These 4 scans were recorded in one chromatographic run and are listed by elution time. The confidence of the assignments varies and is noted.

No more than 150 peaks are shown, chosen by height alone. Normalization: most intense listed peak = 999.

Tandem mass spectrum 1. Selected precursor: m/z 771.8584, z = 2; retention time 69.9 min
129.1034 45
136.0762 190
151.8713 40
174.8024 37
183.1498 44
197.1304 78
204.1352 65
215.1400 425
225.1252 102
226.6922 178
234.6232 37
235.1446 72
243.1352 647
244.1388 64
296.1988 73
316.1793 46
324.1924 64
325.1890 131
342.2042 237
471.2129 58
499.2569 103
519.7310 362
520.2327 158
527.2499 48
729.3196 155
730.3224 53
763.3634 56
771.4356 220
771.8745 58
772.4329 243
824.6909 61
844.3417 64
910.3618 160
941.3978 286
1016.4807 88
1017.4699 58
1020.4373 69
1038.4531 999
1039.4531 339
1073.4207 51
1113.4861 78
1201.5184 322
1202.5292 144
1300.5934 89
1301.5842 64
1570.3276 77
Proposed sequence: ELVYPPDYNPEGK, carrying a sodium ion in place of a proton (+21.982 Da) at an undetermined site [very likely]
Explained peaks: y2 (204.1352); y6 (729.3196); y7 (844.3417); y8 (941.3978); y9 (1038.4531); y9^2 (519.7310); y10 (1201.5184); y11 (1300.5934); b2 (243.1352); b3 (342.2042); y1-H2O (129.1034); y9-H2O (1020.4373); b2-H2O (225.1252); b3-H2O (324.1924); a2 (215.1400); imm Y (136.0762); b2 M+1 (244.1388); y9^2 M+1 (520.2327); y6 M+1 (730.3224); y9 M+1 (1039.4531); y10 M+1 (1202.5292)

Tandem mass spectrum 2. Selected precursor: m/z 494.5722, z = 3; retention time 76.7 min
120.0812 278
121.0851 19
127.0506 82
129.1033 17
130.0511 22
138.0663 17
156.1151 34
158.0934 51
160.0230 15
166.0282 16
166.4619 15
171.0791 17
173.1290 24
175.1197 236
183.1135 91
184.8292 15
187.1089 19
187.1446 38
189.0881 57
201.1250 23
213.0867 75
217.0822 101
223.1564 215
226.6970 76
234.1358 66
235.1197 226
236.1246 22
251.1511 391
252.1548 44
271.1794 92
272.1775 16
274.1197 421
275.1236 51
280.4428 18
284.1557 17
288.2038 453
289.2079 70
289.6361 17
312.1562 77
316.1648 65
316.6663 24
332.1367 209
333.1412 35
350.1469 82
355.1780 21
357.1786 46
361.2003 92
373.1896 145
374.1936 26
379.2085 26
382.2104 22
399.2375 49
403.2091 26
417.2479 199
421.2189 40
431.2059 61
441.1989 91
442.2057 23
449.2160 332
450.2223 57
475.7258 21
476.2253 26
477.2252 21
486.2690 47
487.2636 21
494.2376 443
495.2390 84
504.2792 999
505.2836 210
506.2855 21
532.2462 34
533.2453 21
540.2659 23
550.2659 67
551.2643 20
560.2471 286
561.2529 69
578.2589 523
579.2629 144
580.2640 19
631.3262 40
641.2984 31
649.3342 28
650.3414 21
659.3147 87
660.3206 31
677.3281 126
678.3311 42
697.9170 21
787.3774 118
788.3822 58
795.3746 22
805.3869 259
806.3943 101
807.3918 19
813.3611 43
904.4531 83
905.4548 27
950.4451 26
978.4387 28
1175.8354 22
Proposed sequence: HPDVEVD[Dehydrated]GFSELR [very likely]
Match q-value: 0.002
Explained peaks: y1 (175.1197); y2 (288.2038); y3 (417.2479); y4 (504.2792); y7 (805.3869); y8 (904.4531); b2 (235.1197); b3 (350.1469); b4 (449.2160); b5 (578.2589); b5^2 (289.6361); b6 (677.3281); b9 (978.4387); y1-NH3 (158.0934); y2-NH3 (271.1794); y3-H2O (399.2375); y4-H2O (486.2690); y7-H2O (787.3774); b3-H2O (332.1367); b4-H2O (431.2059); b5-H2O (560.2471); b6-H2O (659.3147); b8-H2O (813.3611); a4 (421.2189); a5 (550.2659); a6 (649.3342); a9 (950.4451); int SE-CO (189.0881); int PD (213.0867); int SE (217.0822); int PDV (312.1562); int PDVE (441.1989); int PDVEV (540.2659); imm F (120.0812); imm F M+1 (121.0851); b2 M+1 (236.1246); y2 M+1 (289.2079); b3-H2O M+1 (333.1412); int PDVE M+1 (442.2057); b4 M+1 (450.2223); y4 M+1 (505.2836); y4 M+2 (506.2855); a5 M+1 (551.2643); b5-H2O M+1 (561.2529); b5 M+1 (579.2629); b5 M+2 (580.2640); a6 M+1 (650.3414); b6-H2O M+1 (660.3206); b6 M+1 (678.3311); y7-H2O M+1 (788.3822); y7 M+1 (806.3943); y7 M+2 (807.3918); y8 M+1 (905.4548)

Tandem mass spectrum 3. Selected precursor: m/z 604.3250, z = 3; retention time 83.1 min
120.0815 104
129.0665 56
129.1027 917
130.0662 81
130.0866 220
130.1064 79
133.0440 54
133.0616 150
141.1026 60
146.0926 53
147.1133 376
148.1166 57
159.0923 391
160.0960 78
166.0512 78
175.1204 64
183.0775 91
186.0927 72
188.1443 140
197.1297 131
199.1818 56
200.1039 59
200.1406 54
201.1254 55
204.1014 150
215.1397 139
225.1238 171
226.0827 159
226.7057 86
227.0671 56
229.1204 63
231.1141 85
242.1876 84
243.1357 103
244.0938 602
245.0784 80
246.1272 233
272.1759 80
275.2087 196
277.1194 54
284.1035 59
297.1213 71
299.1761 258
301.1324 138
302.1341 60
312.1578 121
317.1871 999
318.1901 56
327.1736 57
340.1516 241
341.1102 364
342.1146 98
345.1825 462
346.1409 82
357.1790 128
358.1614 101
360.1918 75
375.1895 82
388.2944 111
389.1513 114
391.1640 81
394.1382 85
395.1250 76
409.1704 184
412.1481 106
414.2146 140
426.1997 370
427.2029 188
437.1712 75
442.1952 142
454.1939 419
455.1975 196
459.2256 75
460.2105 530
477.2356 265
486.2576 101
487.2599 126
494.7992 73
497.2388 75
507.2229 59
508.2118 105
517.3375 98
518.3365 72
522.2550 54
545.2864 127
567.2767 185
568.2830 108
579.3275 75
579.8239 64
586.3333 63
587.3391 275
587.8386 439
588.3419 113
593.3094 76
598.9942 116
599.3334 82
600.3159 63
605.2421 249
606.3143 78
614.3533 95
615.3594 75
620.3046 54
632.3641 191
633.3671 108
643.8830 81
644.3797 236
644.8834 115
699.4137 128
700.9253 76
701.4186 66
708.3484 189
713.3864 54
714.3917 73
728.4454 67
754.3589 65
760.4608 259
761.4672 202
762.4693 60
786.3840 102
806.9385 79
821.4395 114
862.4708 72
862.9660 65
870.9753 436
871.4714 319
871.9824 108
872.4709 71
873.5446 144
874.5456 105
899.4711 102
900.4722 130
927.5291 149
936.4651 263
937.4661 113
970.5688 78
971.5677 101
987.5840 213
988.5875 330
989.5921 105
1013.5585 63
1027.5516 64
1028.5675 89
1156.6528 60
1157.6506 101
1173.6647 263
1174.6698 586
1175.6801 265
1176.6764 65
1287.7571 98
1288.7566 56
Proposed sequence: AQ[Ammonia-loss]NDLIWNIKDELKK [long shot]
Explained peaks: y1 (147.1133); y2 (275.2087); y3 (388.2944); y4 (517.3375); y5 (632.3641); y6 (760.4608); y7 (873.5446); y8 (987.5840); y9 (1173.6647); y9^2 (587.3391); y10^2 (643.8830); b2 (183.0775); b3 (297.1213); b4 (412.1481); y1-H2O (129.1027); y1-NH3 (130.0866); y5-H2O (614.3533); y8-NH3 (970.5688); y9-NH3 (1156.6528); b2-NH3 (166.0512); b4-H2O (394.1382); b4-NH3 (395.1250); b5-H2O (507.2229); b5-NH3 (508.2118); b6-H2O (620.3046); int DEL-H2O (340.1516); int Q[Ammonia-loss]ND (341.1102); int DEL (358.1614); int IWN (414.2146); int Q[Ammonia-loss]NDL (454.1939); int IKDE (486.2576); imm W (159.0923); y1-H2O M+1 (130.1064); y1 M+1 (148.1166); imm W M+1 (160.0960); int Q[Ammonia-loss]ND M+1 (342.1146); int Q[Ammonia-loss]NDL M+1 (455.1975); y5-H2O M+1 (615.3594); y5 M+1 (633.3671); y6 M+1 (761.4672); y6 M+2 (762.4693); y7 M+1 (874.5456)

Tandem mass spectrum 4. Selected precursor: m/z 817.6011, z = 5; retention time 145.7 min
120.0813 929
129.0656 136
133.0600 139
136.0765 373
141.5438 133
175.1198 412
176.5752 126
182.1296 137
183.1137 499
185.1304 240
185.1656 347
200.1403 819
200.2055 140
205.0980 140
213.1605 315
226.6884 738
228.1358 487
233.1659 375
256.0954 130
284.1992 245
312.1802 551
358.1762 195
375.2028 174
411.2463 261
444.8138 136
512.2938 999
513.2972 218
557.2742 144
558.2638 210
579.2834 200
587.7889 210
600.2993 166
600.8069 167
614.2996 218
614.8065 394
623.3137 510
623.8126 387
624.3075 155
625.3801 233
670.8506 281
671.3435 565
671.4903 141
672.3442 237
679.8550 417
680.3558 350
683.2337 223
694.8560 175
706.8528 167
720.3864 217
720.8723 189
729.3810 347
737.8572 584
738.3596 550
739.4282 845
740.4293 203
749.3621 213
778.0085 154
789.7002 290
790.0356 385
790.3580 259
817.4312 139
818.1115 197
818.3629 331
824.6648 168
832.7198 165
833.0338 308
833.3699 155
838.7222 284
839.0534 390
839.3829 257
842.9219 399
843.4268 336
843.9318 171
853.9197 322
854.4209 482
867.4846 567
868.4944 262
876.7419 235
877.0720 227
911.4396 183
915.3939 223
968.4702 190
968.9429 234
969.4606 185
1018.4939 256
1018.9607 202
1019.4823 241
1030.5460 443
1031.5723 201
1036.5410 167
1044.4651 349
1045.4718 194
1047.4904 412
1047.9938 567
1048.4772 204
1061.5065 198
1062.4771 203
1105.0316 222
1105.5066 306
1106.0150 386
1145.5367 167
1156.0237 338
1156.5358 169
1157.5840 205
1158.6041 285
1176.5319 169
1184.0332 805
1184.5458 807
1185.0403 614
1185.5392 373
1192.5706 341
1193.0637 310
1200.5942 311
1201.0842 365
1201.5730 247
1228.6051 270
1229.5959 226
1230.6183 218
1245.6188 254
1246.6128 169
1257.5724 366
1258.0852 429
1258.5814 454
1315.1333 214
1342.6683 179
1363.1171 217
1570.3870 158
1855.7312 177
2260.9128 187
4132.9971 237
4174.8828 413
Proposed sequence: QVFAENKDEIALVLFGTDGTDNPLSGGDQYQNITVHR with a sodium ion in place of a proton (+21.982 Da) (unlocalised) [very likely]
Explained peaks: y1 (175.1198); y2 (312.1802); y3 (411.2463); y4 (512.2938); y5 (625.3801); y6 (739.4282); y7 (867.4846); y8 (1030.5460); y9 (1158.6041); y13^2 (737.8572); y15^2 (842.9219); y16^3 (600.2993); y17^2 (968.4702); y18^2 (1018.9607); y19^2 (1047.4904); y22^2 (1184.0332); y22^3 (789.7002); y23^2 (1257.5724); y23^3 (838.7222); b2 (228.1358); b3 (375.2028); b9 (1061.5065); b10^2 (587.7889); b11 (1245.6188); b11^2 (623.3137); b12^2 (679.8550); b13^2 (729.3810); b22^2 (1200.5942); b3-NH3 (358.1762); b5-H2O (557.2742); b5-NH3 (558.2638); b9-NH3 (1044.4651); b10-NH3^2 (579.2834); b11-NH3 (1228.6051); b11-H2O^2 (614.2996); b11-NH3^2 (614.8065); b12-H2O^2 (670.8506); b12-NH3^2 (671.3435); b13-H2O^2 (720.3864); b13-NH3^2 (720.8723); a2 (200.1403); int IA (185.1304); int LV-CO (185.1656); int FG (205.0980); int LV (213.1605); int ALV (284.1992); imm F (120.0813); imm Y (136.0765); y4 M+1 (513.2972); b11^2 M+1 (623.8126); b12^2 M+1 (680.3558); y13^2 M+1 (738.3596); y6 M+1 (740.4293); y22^3 M+1 (790.0356); y23^3 M+1 (839.0534); y23^3 M+2 (839.3829); y15^2 M+1 (843.4268); y15^2 M+2 (843.9318); y7 M+1 (868.4944); b9-NH3 M+1 (1045.4718); y19^2 M+1 (1047.9938); b11 M+1 (1246.6128)

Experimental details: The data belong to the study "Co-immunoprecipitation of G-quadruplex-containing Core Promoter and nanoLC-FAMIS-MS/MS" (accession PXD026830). Organism(s): Homo sapiens. The study asks how G-quadruplex structures in core promoter DNA influence transcription by identifying nuclear proteins that bind a biotin-labeled G4-forming core promoter DNA. Pull-downs with HEK293T nuclear extract were done with or without the G4-stabilizing ligand TMPyP4 (20 µM). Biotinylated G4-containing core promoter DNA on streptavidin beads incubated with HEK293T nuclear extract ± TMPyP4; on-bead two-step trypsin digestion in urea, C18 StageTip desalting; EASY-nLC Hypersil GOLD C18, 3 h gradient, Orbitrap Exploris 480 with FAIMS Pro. The sample: strain: HEK293T; material: nuclear extract; extract: pull-down with biotinylated G4-containing core promoter DNA; treatment: vehicle (DMSO). Digestion enzyme: trypsin. For these measurements the instrument was Orbitrap Exploris 480 and fragmentation was done by HCD.